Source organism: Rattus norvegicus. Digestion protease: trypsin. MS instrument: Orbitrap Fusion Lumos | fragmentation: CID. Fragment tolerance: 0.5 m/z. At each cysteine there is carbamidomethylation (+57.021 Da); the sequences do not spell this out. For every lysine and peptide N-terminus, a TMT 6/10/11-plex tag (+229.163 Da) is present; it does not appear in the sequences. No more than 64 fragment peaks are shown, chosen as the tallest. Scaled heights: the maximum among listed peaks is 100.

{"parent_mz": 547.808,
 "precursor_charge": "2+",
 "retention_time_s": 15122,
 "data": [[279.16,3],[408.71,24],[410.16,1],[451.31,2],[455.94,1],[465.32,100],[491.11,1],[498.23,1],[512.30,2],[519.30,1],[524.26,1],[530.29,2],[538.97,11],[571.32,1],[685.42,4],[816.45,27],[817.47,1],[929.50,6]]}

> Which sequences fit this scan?
  DIINMLF | 0.99

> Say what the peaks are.
279.16 is y2; 410.16 is y3; 571.32 is b3; 685.42 is b4; 816.45 is b5; 929.50 is b6; 538.97 is precursor-18(2+); 817.47 is b5+i